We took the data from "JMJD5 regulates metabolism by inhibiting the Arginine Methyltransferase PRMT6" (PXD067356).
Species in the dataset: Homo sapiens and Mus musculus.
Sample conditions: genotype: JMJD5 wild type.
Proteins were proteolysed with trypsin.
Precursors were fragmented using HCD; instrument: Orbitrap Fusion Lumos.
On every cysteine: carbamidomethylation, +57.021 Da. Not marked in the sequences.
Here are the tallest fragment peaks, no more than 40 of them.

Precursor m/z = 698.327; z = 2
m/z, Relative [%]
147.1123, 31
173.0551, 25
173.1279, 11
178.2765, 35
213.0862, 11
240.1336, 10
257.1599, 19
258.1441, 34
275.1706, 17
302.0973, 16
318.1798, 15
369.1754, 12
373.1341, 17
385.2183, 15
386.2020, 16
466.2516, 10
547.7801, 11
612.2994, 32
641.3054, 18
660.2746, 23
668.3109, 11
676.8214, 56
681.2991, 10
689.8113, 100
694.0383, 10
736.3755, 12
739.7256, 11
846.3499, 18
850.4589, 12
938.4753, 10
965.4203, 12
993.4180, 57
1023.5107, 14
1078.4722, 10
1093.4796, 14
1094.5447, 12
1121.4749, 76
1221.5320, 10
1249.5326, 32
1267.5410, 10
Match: (carb)-EEAMRWFQQK (90%)
Modified residues: carbamylation on the N-terminus
Molecular formula: C61H90N18O18S
Intensity explained: 69%
Neutral mass: 1394.639 Da
Residues whose order the peaks leave open: M4-R5
Marked peaks:
- 689.8113: p-NH3^2
- 1121.4749: b8
- 993.4180: b7
- 258.1441: y2-NH3
- 612.2994: y9^2
- 1249.5326: b9
- 147.1123: y1
- 173.0551: b1
- 660.2746: b5
- 257.1599: y2-H2O
- 846.3499: b6
- 275.1706: y2
- 373.1341: b3
- 302.0973: b2
- 386.2020: y3-NH3
- 385.2183: y3-H2O
- 1093.4796: a8
- 1023.5107: y7
- 736.3755: y5
- 965.4203: a7
- 1094.5447: y8
- 547.7801: y8^2